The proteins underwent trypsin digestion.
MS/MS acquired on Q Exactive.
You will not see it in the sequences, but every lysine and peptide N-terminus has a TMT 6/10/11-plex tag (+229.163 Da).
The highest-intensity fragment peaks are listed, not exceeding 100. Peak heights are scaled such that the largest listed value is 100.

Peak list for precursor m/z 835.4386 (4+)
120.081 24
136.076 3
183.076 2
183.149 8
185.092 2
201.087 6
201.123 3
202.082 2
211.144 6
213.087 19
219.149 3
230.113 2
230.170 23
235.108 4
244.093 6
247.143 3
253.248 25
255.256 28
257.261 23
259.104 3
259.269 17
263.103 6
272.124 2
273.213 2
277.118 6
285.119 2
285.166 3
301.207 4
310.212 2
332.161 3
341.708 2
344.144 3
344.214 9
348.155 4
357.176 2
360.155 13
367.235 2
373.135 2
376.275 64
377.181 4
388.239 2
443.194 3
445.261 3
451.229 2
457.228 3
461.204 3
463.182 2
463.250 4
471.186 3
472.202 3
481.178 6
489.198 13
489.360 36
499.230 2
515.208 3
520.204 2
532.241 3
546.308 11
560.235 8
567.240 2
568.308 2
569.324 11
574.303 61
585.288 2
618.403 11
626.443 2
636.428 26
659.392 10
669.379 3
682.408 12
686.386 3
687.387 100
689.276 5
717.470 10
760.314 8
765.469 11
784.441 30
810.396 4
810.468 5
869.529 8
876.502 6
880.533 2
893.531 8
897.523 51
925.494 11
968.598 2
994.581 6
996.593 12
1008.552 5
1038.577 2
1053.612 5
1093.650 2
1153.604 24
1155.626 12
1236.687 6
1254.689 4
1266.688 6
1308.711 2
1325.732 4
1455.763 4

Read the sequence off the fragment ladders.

Precursor at m/z 835.4386 and 4+, hence neutral mass 3337.725 Da.

y-ion series, C-terminus onward, starting at 19.018 (water plus a proton):
y1 376.275: +357.257 = K(+229.16)
y2 489.360: +113.085 = L/I
y3 636.428: +147.068 = F
y4 765.469: +129.041 = E
y5 893.531: +128.062 = Q
y6 1008.552: +115.021 = D
y7 1155.626: +147.074 = F
From the final y ion to the whole peptide (MH+): 2183.11 = a gap of unknown composition

b series from the N-terminal end, starting value H+ (1.007):
b1 301.207: +300.200 = A with the terminal +229.16
b2 388.239: +87.032 = S
b3 445.261: +57.022 = G
b4 574.303: +129.042 = E
b5 687.387: +113.084 = L/I
b6 784.441: +97.054 = P
b7 897.523: +113.082 = L/I
b8 996.593: +99.070 = V
b9 1053.612: +57.019 = G
b11 1254.689: +201.077 = a gap consistent with N + S
b12 1325.732: +71.043 = A

Across the two ladders, b 1325.732 to the complement of y 1155.626: 858.38 = a gap of unknown composition

From these steps alone: ASGELPLVG{201.077}A{858.38}FDQEFLK. Leu and Ile weigh the same, so both are written L.

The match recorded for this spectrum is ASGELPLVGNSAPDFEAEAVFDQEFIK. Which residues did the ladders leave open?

NS accounts for the 201.077 gap (calc. 201.075).
PDFEAEAV accounts for the 858.38 gap (calc. 858.376).
The whole peptide comes to 3337.712 Da, against 3337.725 measured.

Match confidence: 0.99
Fragment matches: immonium F (120.081); internal-EA-H2O (183.076); internal-LP-CO (183.149); internal-PD-CO (185.092); internal-EA (201.087); internal-NS (202.082); internal-LP (211.144); internal-PD (213.087); internal-VF-CO (219.149); intact tag (230.170); internal-DF-CO (235.108); internal-DQ (244.093); internal-VF (247.143); internal-GNS (259.104); internal-DF (263.103); internal-AEA (272.124); a1 (273.213); internal-FE (277.118); b1 (301.207); internal-PLV (310.212); internal-FEA (348.155); internal-PDF (360.155); internal-PLVG (367.235); internal-DQE (373.135); y1 (376.275); b2 (388.239); b3 (445.261); internal-DFEA (463.182); internal-PDFE (489.198); y2 (489.360); internal-FDQE (520.204); a4 (546.308); internal-PDFEA (560.235); internal-PLVGNS (568.308); b4 (574.303); y3 (636.428); a5 (659.392); b5-H2O (669.379); b5 (687.387); internal-PDFEAE (689.276); y4 (765.469); b6 (784.441); a7 (869.529); y5-NH3 (876.502); y5 (893.531); b7 (897.523); a8 (968.598); b8 (996.593); y6 (1008.552); b9 (1053.612); y7 (1155.626); b11-H2O (1236.687); b11 (1254.689); b12-NH3 (1308.711); b12 (1325.732)